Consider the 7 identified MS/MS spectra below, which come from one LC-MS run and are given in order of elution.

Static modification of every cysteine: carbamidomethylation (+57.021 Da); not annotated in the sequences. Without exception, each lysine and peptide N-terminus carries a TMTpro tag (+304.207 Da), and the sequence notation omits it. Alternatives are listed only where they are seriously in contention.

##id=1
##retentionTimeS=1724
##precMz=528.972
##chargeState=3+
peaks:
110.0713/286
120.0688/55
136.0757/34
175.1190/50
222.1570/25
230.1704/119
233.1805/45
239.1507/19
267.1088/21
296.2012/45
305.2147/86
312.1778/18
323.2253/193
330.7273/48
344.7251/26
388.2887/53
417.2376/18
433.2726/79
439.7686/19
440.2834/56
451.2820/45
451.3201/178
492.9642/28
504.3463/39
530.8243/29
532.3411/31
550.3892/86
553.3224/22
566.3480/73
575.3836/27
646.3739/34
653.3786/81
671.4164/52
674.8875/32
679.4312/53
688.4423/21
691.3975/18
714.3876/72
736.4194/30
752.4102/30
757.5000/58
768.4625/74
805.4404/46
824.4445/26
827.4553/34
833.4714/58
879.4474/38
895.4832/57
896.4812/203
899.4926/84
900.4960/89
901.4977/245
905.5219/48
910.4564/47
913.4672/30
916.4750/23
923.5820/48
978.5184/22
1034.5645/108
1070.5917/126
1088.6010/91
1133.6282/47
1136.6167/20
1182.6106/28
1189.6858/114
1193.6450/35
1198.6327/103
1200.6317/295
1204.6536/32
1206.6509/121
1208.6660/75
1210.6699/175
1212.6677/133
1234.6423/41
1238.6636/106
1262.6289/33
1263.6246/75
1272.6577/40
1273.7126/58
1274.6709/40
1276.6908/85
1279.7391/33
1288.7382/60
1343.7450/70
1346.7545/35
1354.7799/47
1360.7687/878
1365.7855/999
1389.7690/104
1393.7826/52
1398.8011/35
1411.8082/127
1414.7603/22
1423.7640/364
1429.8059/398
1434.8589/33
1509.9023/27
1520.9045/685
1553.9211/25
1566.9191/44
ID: QVRPM[Oxidation]SDK [90%]
Mods: oxidation on M5 | Elemental formula: C55[13C]14H119N15[15N]4O20S | Bonds covered: 6 of 7 | Neutral mass: 1583.894 Da
Explained peaks: tag ion 305.2147 | b3++ 344.7251 | b1+ 433.2726 | y1+ 451.3201 | a2+ 504.3463 | b2+ 532.3411 | y2+ 566.3480 | y3+ 653.3786 | b3-NH3+ 671.4164 | b3+ 688.4423 | y4-CH4SO+ 736.4194 | b4-NH3+ 768.4625 | y5-CH4SO+ 833.4714 | b7-CH4SO+ 1070.5917

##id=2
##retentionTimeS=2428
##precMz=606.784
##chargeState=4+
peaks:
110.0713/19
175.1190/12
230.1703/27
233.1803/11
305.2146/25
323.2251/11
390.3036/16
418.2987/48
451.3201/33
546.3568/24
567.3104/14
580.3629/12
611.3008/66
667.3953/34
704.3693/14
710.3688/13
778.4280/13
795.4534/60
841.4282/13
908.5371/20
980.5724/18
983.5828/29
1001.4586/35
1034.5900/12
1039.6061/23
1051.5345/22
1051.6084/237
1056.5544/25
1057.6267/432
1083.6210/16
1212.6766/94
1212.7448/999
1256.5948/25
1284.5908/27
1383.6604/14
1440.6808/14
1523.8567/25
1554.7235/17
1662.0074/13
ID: FDHHCPWVGNCVGAGNHR [90%]
Mods: only the fixed ones | Elemental formula: C98[13C]7H151N33[15N]2O28S2 | Bonds covered: 11 of 17 | Neutral mass: 2423.107 Da
Explained peaks: imm(H) 110.0713 | y1+ 175.1190 | tag ion 305.2146 | b2+ 567.3104 | y6+ 611.3008 | b3+ 704.3693 | y7+ 710.3688 | b4+ 841.4282 | b5+ 1001.4586 | a7+ 1256.5948 | b7+ 1284.5908 | b8+ 1383.6604 | b9+ 1440.6808 | b10+ 1554.7235

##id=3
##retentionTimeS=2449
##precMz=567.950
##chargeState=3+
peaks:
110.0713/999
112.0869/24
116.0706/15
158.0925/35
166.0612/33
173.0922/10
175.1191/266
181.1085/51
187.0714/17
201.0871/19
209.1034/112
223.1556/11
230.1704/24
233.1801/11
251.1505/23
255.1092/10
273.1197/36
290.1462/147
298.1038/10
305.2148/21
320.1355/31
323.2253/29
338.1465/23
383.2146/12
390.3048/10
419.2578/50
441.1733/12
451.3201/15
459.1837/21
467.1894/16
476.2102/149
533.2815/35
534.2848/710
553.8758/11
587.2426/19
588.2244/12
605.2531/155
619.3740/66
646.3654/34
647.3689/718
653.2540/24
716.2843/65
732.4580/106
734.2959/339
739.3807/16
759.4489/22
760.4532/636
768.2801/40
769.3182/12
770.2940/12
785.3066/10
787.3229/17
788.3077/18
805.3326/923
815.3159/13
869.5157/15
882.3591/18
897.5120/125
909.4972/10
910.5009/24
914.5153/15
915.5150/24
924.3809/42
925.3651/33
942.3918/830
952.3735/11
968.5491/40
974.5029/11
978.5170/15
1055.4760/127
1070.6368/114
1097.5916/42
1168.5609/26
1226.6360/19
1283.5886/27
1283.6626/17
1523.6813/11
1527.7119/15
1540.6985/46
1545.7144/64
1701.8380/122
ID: NDLIHAEEGEDR [99%]
Mods: only the fixed ones | Elemental formula: C64[13C]7H113N19[15N]2O27 | Bonds covered: 11 of 11 | Neutral mass: 1700.828 Da
Explained peaks: imm(H) 110.0713 | imm(R-NH3) 112.0869 | y1-NH3+ 158.0925 | int AE-CO 173.0922 | y1+ 175.1191 | int HA-CO 181.1085 | int EG 187.0714 | int AE 201.0871 | int HA 209.1034 | int IH-CO 223.1556 | int IH 251.1505 | y2-NH3+ 273.1197 | y2+ 290.1462 | tag ion 305.2148 | int HAE-H2O 320.1355 | int HAE 338.1465 | b1+ 419.2578 | y4-NH3+ 459.1837 | int HAEE 467.1894 | y4+ 476.2102 | b2+ 534.2848 | y5-H2O+ 587.2426 | y5-NH3+ 588.2244 | y5+ 605.2531 | a3+ 619.3740 | b3+ 647.3689 | y6-H2O+ 716.2843 | a4+ 732.4580 | y6+ 734.2959 | b4+ 760.4532 | y7-H2O+ 787.3229 | y7-NH3+ 788.3077 | y7+ 805.3326 | a5+ 869.5157 | b5+ 897.5120 | y8-H2O+ 924.3809 | y8-NH3+ 925.3651 | y8+ 942.3918 | b6+ 968.5491 | y9+ 1055.4760 | b7+ 1097.5916 | y10+ 1168.5609 | b8+ 1226.6360 | y11+ 1283.5886 | b9+ 1283.6626 | precursor+ 1701.8380

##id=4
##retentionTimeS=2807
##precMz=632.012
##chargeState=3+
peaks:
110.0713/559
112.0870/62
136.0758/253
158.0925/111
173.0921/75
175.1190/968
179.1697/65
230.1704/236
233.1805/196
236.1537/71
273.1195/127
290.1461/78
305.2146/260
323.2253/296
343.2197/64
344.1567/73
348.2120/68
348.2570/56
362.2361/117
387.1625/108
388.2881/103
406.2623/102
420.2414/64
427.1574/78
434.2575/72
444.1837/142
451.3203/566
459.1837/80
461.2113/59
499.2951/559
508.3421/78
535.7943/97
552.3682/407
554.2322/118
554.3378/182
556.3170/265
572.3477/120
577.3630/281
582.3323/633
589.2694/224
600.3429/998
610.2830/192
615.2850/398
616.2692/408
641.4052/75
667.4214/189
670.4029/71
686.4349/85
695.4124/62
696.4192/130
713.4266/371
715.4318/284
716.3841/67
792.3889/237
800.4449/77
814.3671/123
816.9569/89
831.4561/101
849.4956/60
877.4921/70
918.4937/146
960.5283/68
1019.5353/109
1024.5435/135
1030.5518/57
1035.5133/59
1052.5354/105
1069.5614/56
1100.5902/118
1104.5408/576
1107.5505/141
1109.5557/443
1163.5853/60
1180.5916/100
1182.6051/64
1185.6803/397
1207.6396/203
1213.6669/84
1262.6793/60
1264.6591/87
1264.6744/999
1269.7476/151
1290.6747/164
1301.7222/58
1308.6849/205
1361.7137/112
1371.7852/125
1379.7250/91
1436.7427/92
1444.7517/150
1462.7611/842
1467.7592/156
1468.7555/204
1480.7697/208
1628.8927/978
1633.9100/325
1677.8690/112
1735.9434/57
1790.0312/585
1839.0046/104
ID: GHTLYTSDYTK [99%]
Mods: only the fixed ones | Elemental formula: C73[13C]14H134N16[15N]4O26 | Bonds covered: 7 of 10 | Neutral mass: 1893.014 Da
Explained peaks: imm(H) 110.0713 | imm(Y) 136.0758 | tag ion 305.2146 | b4-H2O++ 348.2120 | b1+ 362.2361 | y1+ 451.3203 | b2+ 499.2951 | y2+ 552.3682 | a3+ 572.3477 | b3-H2O+ 582.3323 | b3+ 600.3429 | b4-H2O+ 695.4124 | b4+ 713.4266 | y3+ 715.4318 | y7-H2O+ 1163.5853

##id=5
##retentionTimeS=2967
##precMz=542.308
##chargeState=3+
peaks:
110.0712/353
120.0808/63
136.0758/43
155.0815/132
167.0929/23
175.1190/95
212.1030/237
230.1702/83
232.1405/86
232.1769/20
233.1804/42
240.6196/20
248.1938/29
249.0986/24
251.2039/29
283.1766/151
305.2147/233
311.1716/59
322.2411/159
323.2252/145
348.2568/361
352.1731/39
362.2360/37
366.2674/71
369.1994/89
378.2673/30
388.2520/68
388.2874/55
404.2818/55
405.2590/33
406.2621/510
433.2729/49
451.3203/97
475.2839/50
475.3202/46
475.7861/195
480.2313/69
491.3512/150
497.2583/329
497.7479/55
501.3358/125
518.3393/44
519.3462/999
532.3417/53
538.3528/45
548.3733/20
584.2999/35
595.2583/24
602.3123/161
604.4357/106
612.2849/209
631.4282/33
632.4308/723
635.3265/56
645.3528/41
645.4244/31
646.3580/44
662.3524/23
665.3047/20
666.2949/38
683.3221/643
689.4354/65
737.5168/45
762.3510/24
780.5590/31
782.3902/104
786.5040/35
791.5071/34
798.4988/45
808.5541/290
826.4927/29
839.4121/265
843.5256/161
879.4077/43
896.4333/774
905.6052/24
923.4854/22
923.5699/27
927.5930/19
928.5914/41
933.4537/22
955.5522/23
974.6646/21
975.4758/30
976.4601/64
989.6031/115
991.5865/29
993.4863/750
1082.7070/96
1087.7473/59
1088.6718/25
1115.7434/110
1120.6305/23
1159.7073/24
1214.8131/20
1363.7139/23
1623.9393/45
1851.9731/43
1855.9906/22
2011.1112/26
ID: TILPGGVADQHGR [99%]
Mods: only the fixed ones | Elemental formula: C64[13C]7H118N20[15N]2O21 | Bonds covered: 12 of 12 | Neutral mass: 1623.902 Da
Explained peaks: imm(H) 110.0712 | int PG 155.0815 | y1+ 175.1190 | int PGG 212.1030 | y2+ 232.1405 | y4-NH3++ 240.6196 | tag ion 305.2147 | int PGGV 311.1716 | y3-NH3+ 352.1731 | y3+ 369.1994 | a1+ 378.2673 | b1+ 406.2621 | y4-NH3+ 480.2313 | a2+ 491.3512 | y4+ 497.2583 | b2-H2O+ 501.3358 | b2+ 519.3462 | y5-NH3+ 595.2583 | a3+ 604.4357 | y5+ 612.2849 | b3+ 632.4308 | y6-H2O+ 665.3047 | y6-NH3+ 666.2949 | y6+ 683.3221 | y7+ 782.3902 | b5+ 786.5040 | y8+ 839.4121 | b6+ 843.5256 | y9-NH3+ 879.4077 | y9+ 896.4333 | y10-H2O+ 975.4758 | y10-NH3+ 976.4601 | y10+ 993.4863

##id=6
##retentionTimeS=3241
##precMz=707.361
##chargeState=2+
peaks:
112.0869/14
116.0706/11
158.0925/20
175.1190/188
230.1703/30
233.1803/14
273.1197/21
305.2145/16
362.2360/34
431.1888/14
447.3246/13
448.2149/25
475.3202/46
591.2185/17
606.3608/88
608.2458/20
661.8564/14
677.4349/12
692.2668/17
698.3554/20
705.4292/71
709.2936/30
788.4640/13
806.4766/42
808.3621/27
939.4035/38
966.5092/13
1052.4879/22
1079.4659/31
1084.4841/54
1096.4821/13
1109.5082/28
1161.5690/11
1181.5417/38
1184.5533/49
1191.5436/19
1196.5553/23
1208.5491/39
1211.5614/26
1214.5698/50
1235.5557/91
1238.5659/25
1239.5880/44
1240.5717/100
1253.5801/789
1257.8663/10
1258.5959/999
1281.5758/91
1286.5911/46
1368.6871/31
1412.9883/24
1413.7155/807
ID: GLMVTCGTDR [99%]
Mods: only the fixed ones | Elemental formula: C51[13C]7H101N15[15N]2O19S2 | Bonds covered: 7 of 9 | Neutral mass: 1412.707 Da
Explained peaks: imm(R-NH3) 112.0869 | y1-NH3+ 158.0925 | y1+ 175.1190 | y2-NH3+ 273.1197 | tag ion 305.2145 | b1+ 362.2360 | y4-NH3+ 431.1888 | a2+ 447.3246 | y4+ 448.2149 | b2+ 475.3202 | y5-NH3+ 591.2185 | b3+ 606.3608 | y5+ 608.2458 | a4+ 677.4349 | y6-NH3+ 692.2668 | precursor-H2O++ 698.3554 | b4+ 705.4292 | y6+ 709.2936 | b5-H2O+ 788.4640 | b5+ 806.4766 | y7+ 808.3621 | y8+ 939.4035 | b6+ 966.5092 | y9+ 1052.4879 | precursor+ 1413.7155

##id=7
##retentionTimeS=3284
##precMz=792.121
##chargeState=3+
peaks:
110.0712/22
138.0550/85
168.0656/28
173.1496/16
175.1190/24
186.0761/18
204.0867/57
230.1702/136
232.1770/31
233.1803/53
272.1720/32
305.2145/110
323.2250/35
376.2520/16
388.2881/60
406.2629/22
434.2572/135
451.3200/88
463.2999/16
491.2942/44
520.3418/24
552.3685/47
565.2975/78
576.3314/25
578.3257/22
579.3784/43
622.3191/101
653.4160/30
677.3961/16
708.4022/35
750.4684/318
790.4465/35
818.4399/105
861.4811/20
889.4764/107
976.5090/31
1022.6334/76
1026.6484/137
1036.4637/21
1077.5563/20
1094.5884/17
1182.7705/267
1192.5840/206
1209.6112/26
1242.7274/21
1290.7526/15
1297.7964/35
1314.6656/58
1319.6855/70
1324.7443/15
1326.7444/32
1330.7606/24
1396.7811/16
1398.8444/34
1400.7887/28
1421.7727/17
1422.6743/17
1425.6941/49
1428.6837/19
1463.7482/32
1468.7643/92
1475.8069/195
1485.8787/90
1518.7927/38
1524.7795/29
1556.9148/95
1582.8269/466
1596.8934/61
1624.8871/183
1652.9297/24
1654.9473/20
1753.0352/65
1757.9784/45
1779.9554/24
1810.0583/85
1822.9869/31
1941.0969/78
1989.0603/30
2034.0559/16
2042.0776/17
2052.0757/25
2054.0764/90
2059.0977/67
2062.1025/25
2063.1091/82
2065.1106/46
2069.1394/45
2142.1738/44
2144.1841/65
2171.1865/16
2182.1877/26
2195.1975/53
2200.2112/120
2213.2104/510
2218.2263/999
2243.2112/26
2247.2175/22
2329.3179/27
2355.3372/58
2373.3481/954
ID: EMGPVASTDKPTTK [99%]
Mods: only the fixed ones | Elemental formula: C85[13C]21H179N19[15N]6O32S | Bonds covered: 12 of 13 | Neutral mass: 2373.341 Da
Explained peaks: tag ion 305.2145 | a1+ 406.2629 | b1+ 434.2572 | y1+ 451.3200 | y2+ 552.3685 | b2+ 565.2975 | b3+ 622.3191 | y3+ 653.4160 | y4+ 750.4684 | a5+ 790.4465 | b5+ 818.4399 | b11++ 861.4811 | b6+ 889.4764 | b7+ 976.5090 | b8+ 1077.5563 | y5+ 1182.7705 | b9+ 1192.5840 | y6+ 1297.7964 | y7+ 1398.8444 | y8+ 1485.8787 | y9+ 1556.9148 | a10+ 1596.8934 | b10+ 1624.8871 | y11+ 1753.0352 | y12+ 1810.0583 | b12+ 1822.9869 | y13+ 1941.0969

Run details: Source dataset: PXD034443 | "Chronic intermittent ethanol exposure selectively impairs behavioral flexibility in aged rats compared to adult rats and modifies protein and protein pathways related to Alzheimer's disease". The sample was obtained from Rattus norvegicus. The sample: material: hippocampus; time: young adult (8 weeks old at start); tmt mix: ethanol gavage and water gavage rats; fraction: 4. Protease for the digest: trypsin. Instrument = Q Exactive HF.